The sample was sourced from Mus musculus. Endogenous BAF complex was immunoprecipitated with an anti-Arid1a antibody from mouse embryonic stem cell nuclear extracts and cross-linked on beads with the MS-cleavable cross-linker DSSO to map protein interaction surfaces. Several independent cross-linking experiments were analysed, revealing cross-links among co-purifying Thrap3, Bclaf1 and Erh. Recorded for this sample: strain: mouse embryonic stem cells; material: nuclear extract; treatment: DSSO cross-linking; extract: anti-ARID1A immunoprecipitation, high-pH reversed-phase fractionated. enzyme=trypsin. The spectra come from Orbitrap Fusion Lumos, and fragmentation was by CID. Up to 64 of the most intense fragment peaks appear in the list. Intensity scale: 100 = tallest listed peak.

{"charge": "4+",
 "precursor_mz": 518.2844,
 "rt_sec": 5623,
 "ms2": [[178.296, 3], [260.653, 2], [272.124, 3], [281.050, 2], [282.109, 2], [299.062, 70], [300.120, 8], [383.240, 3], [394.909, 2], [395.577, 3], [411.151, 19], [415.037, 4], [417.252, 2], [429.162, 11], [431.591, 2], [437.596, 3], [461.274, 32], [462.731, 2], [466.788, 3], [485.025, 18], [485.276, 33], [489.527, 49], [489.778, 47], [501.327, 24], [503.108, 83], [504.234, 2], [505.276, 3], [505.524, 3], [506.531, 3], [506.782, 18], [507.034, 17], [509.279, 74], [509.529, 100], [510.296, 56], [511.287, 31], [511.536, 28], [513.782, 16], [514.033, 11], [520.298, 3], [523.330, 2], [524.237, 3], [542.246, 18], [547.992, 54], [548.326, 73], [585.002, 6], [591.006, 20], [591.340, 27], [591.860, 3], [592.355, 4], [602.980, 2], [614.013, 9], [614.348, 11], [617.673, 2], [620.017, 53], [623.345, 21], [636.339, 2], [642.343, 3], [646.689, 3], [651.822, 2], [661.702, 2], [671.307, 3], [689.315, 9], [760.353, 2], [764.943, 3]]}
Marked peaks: y3 +HVK (383.240), y4 +H (520.298), y4^2 (260.653), y7^2 +TIV (417.252), y8^2 +V (466.788), y9^2 +I (523.330), y10^2 +H (591.860), y10^3 (394.909), y11^3 +Q (437.596), y12^3 +A (461.274), y13^2 +F (764.943), y13^3 (510.296), y14^3 +L (547.992), y15^3 +E (591.006), y16^3 +S (620.017), y17^4 +P (489.527), b3 +[Formyl]-SPS (300.120), b4 +E (429.162), b5 +L (542.246), b6 +F (689.315), b7 +A (760.353), b3-H2O (282.109), b4-H2O (411.151), b5-H2O (524.237), b6-H2O (671.307), b9-H2O^2 (504.234), a3 (272.124), prec-H2O^4 (513.782), prec-NH3^4 (514.033), y17^4 M+1 (489.778), y14^3 M+1 (548.326), y15^3 M+1 (591.340)
Leading candidate: [Formyl]-SPSELFAQHIVTIVHHVK (0.80)